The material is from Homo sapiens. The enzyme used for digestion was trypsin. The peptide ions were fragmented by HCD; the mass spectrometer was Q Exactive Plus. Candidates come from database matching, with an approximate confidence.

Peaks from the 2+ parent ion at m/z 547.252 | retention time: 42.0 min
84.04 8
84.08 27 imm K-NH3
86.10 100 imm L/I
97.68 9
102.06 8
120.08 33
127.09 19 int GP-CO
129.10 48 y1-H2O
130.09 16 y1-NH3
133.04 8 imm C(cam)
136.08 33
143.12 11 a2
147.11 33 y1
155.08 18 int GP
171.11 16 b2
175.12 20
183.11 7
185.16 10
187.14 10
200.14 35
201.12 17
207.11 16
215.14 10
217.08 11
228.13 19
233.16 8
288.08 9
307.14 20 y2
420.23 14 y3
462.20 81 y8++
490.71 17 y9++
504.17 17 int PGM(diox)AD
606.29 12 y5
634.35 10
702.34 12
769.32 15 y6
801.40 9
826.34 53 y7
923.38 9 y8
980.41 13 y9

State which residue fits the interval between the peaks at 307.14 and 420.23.
Gap: 113.09 | Match: leucine or isoleucine (L/I) | Residue mass: 113.08

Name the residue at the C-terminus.
Lysine, symbol K.

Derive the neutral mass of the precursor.
(m/z − 1.00728) × 2 = 1092.489 Da.

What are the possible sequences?
LGPGM(diox)ADIC(cam)K, 0.90

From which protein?
Prosaposin (PSAP, P07602), residues 233 to 242.

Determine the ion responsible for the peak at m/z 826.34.
mz=826.34; ion=y7; description=the last 7 residues (GMADICK), charge 1+

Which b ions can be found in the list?
b2.

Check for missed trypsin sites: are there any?
The peptide contains none.